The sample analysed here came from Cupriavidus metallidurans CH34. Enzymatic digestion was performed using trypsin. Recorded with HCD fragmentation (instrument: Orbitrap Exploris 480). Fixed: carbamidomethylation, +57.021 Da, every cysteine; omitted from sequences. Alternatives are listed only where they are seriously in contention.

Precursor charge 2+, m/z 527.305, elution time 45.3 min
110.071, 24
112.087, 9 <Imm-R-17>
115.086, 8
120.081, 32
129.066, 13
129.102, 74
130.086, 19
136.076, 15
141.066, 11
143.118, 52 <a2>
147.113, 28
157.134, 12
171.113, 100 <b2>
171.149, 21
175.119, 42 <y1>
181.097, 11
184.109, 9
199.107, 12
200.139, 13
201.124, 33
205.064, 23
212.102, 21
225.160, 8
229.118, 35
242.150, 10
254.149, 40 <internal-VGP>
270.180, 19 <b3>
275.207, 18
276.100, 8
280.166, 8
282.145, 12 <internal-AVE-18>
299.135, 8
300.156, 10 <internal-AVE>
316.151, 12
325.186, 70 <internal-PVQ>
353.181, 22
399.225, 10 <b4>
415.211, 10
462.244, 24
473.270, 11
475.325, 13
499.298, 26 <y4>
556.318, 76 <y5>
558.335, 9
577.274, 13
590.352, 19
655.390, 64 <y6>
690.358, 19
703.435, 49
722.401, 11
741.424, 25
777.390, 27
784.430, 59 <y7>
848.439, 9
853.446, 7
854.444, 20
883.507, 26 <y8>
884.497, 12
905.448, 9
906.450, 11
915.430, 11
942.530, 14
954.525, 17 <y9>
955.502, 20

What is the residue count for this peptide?
10 residues.

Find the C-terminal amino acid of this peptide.
R, arginine.

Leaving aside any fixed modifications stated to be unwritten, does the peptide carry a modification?
Modifications to report: none.

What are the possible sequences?
VAVEVGPVQR (99%)
Another precursor seems to contribute: M(+15.99)GASIDWTR [z=2] - b2 205.06, b3 276.10, y3 462.24, y4 577.27, y5 690.36, y6 777.39, y8 905.45